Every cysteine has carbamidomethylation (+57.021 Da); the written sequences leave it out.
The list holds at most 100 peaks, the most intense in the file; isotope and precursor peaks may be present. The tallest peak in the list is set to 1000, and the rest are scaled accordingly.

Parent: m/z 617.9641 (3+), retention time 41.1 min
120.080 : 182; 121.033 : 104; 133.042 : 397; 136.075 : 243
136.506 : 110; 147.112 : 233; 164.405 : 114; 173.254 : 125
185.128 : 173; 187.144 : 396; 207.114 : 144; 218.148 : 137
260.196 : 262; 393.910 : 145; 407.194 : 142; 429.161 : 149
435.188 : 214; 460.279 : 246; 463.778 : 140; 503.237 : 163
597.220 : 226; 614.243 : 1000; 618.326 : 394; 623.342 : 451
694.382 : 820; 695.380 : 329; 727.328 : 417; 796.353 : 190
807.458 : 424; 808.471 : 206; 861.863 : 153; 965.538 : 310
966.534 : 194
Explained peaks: immonium C(cam) (133.042); immonium Y (136.075); y1 (147.112); internal AI (185.128); y2 (260.196); internal PDTD (429.161); internal AYAE (435.188); y4 (460.279); b6-NH3 (597.220); b6 (614.243); y5 (623.342); y6 (694.382); y6 M+1 (695.380); b7 (727.328); y7 (807.458); y9 (965.538); y9 M+1 (966.534)
Call: NPDTDAICSAIAYAELK - 99%
Formula: C79H126N20O29S
Explained intensity: 68%
Observed mass: 1850.870 Da
Order taken from the database: N1-A6, S9-A10, A14-E15

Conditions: The protease here was trypsin. Instrument: Q Exactive HF (fragmentation by HCD).